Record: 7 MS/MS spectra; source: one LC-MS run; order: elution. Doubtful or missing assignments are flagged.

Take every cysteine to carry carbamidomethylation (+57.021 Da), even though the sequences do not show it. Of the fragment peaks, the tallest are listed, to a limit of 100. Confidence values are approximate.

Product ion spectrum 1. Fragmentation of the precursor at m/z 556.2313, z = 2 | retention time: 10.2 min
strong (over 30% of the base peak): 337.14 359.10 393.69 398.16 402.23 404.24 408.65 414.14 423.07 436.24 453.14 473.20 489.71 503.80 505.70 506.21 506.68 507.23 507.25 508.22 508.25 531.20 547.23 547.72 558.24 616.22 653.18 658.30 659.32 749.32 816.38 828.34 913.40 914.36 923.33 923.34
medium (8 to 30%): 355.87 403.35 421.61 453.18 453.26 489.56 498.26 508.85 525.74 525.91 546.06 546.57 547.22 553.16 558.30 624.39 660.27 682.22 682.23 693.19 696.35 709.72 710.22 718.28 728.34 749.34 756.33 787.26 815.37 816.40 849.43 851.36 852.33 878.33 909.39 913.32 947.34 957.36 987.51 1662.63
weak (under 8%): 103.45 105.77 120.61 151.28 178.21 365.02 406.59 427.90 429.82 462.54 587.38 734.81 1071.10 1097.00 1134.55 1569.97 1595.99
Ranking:
- TPSS[+79.9663]PCPASK: 0.70
Matched peaks: 402.23 (y4) | 453.14 (b4) | 505.70 (y9++) | 507.23 (prec-H3PO4++) | 547.23 (prec-H2O++) | 547.72 (prec-NH3++) | 659.32 (y6) | 682.23 (a6) | 710.22 (b6) | 728.34 (y7-H3PO4) | 815.37 (y8-H3PO4) | 878.33 (b8) | 947.34 (b9-H2O)

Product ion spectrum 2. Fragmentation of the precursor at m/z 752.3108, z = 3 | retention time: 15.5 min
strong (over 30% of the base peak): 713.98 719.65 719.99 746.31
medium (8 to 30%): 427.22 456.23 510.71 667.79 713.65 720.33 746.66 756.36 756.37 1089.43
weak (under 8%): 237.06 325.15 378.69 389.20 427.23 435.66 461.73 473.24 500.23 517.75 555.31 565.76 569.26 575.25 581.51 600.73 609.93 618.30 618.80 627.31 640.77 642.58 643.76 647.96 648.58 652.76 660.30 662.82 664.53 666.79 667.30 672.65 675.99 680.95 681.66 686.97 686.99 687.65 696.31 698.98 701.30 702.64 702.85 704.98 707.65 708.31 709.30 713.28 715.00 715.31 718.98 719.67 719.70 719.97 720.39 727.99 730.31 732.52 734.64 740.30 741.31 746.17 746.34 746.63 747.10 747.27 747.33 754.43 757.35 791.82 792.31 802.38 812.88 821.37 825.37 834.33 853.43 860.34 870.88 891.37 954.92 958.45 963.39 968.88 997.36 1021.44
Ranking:
- ESLSTHTS[+79.9663]PSQS[+79.9663]PNSVHGSR: 0.95
Matched intensity: 38%
Bond coverage: 10 of 19
Taxon: Homo sapiens
Matched peaks: 378.69 (y7++) | 427.22 (y8++) | 456.23 (y4) | 461.73 (y9-H3PO4++) | 510.71 (b9++) | 555.31 (y5) | 569.26 (b11-H3PO4++) | 652.76 (b12-H3PO4++) | 666.79 (y12++) | 701.30 (b13-H3PO4++) | 709.30 (y19+++) | 719.65 (prec-H3PO4+++) | 746.31 (prec-H2O+++) | 756.36 (b7) | 756.37 (y7) | 792.31 (y14-NH3++) | 825.37 (b8-H3PO4) | 853.43 (y8) | 860.34 (y15-H2O++) | 870.88 (y16-H3PO4++) | 963.39 (y17++) | 968.88 (b17++) | 1089.43 (b10-H2O)

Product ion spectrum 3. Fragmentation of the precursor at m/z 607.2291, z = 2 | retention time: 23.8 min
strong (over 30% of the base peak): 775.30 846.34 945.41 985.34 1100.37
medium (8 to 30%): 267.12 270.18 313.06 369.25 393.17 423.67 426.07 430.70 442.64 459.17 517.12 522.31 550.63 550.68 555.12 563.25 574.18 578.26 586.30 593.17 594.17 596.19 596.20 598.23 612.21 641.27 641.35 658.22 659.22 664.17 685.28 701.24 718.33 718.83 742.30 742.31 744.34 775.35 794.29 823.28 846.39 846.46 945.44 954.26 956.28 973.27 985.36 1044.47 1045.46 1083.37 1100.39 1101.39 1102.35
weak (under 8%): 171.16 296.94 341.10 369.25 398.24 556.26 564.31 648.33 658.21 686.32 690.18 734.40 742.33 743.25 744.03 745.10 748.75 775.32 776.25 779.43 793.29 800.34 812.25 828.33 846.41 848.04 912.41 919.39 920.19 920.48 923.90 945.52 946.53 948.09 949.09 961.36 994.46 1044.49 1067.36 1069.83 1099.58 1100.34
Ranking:
- IDY[+79.9663]GEYMDK: 0.99
Matched intensity: 19%
Bond coverage: 7 of 8
Taxon: Homo sapiens
Matched peaks: 393.17 (y3) | 550.68 (y8++) | 598.23 (prec-H2O++) | 658.22 (b5) | 685.28 (y5) | 742.31 (y6) | 985.34 (y7) | 1067.36 (b8) | 1100.37 (y8)

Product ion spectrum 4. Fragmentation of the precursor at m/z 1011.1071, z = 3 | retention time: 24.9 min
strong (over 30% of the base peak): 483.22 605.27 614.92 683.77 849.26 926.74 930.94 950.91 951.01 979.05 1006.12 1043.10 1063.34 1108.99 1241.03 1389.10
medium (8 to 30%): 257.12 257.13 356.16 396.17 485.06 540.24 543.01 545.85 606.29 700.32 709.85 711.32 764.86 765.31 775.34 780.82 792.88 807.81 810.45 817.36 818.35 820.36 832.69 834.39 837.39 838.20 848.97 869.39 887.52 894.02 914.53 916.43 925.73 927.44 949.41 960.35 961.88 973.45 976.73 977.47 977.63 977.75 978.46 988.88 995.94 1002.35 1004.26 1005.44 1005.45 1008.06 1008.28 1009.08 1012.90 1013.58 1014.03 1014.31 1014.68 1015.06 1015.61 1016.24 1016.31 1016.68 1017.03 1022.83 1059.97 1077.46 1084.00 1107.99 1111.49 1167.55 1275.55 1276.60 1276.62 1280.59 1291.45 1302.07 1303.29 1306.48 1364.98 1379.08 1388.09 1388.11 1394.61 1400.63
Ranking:
- GGAAPEGPNEAEVTS[+79.9663]GKPEQEVPDAEEEK: 0.55
- GGAAPEGPNEAEVT[+79.9663]SGKPEQEVPDAEEEK: 0.35
The peaks do not settle the modification site.
Taxon: Homo sapiens
Matched peaks (best match): 257.12 (b4) | 483.22 (b6) | 540.24 (b7) | 605.27 (y5) | 700.32 (y12++) | 792.88 (y14++) | 817.36 (y7) | 916.43 (y8) | 927.44 (y17-H3PO4++) | 949.41 (y26+++) | 978.46 (prec-H3PO4+++) | 1005.44 (prec-NH3+++) | 1107.99 (b22++) | 1241.03 (b25-NH3++) | 1280.59 (b14) | 1379.08 (y25-H2O++) | 1388.09 (y25++)

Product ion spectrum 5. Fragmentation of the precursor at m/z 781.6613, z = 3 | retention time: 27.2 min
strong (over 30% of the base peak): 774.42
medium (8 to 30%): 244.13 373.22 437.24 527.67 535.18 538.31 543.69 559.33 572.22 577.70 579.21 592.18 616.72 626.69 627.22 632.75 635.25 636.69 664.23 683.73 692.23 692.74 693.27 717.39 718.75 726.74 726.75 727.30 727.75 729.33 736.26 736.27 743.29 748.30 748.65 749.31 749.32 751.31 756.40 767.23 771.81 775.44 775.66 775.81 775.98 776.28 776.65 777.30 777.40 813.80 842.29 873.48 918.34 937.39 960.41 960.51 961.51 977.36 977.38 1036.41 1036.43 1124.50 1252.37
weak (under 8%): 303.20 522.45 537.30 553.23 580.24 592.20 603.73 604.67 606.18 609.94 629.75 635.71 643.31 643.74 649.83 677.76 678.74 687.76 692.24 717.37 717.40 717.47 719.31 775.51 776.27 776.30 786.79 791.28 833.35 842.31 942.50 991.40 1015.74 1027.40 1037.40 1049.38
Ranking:
- RTSS[+79.9663]TCS[+79.9663]NESLSVGGTSVTPR: 0.20
- RTS[+79.9663]STCS[+79.9663]NESLSVGGTSVTPR: 0.15
- RTS[+79.9663]S[+79.9663]TCSNESLSVGGTSVTPR: 0.15
- RTSST[+79.9663]CS[+79.9663]NESLSVGGTSVTPR: 0.10
The peaks do not settle the modification site.
Matched peaks (best match): 373.22 (y3) | 437.24 (y9++) | 537.30 (y11++) | 559.33 (y5) | 592.18 (b9++) | 626.69 (b10-H2O++) | 683.73 (b11-NH3++) | 692.24 (b11++) | 692.74 (b11++ iso1) | 717.39 (y7) | 726.75 (b12-H2O++) | 756.40 (y8-H2O) | 774.42 (y8) | 775.66 (prec-H2O+++) | 775.98 (prec-NH3+++) | 776.28 (b13-H2O++) | 813.80 (b14++) | 842.29 (b7-H3PO4) | 842.31 (b15++) | 873.48 (y9) | 942.50 (y10-H2O) | 960.51 (y10) | 977.36 (b18-NH3++) | 991.40 (y18-NH3++) | 1027.40 (b19-H2O++) | 1036.41 (b19++) | 1252.37 (b10-H2O)

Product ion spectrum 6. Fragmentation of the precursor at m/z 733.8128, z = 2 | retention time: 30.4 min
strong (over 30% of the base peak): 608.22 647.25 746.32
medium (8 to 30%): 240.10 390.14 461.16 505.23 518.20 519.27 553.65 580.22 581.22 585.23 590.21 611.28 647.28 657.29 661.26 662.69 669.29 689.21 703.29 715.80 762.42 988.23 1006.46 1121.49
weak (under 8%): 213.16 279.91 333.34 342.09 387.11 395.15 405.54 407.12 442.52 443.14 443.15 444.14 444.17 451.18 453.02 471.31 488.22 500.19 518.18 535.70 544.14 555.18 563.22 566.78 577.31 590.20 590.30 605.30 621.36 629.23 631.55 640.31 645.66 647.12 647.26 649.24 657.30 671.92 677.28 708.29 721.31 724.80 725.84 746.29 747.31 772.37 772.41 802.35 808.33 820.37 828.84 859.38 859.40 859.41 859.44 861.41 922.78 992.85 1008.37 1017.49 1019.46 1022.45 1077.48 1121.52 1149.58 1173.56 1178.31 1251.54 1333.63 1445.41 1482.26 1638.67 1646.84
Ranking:
- ESEDFIVEQY[+79.9663]K: 0.99
Matched intensity: 46%
Bond coverage: 8 of 10
Taxon: Homo sapiens
Matched peaks: 213.16 (internal IV) | 390.14 (y2) | 443.14 (b4-H2O) | 461.16 (b4) | 505.23 (internal EDFI) | 518.20 (y3) | 580.22 (a5) | 590.21 (b5-H2O) | 608.22 (b5) | 629.23 (y4-H2O) | 647.25 (y4) | 669.29 (y10++) | 703.29 (b6-H2O) | 721.31 (b6) | 724.80 (prec-H2O++) | 746.32 (y5) | 802.35 (b7-H2O) | 820.37 (b7) | 859.40 (y6) | 1006.46 (y7) | 1077.48 (b9) | 1121.49 (y8)

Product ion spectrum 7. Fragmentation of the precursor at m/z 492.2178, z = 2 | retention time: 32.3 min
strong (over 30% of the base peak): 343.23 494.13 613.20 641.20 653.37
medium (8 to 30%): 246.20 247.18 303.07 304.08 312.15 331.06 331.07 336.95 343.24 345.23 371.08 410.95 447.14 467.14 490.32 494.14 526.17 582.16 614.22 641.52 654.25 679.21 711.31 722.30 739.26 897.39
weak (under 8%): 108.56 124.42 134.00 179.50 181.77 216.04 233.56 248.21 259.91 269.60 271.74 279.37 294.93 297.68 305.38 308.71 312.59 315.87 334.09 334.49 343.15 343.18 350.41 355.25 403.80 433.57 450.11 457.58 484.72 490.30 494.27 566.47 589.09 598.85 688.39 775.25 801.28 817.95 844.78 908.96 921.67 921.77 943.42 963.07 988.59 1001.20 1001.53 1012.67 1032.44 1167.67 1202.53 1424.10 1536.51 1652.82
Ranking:
- SY[+79.9663]YFPVK: 0.70
Matched peaks: 303.07 (a2) | 331.07 (b2) | 343.23 (y3) | 490.30 (y4) | 494.13 (b3) | 613.20 (a4) | 641.20 (b4) | 653.37 (y5)

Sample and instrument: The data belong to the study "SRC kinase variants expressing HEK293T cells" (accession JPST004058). Sample origin: Homo sapiens. Sample details: strain: HEK293T; material: cell lysate; extract: TiO2 phosphopeptide enrichment. Digestion: trypsin.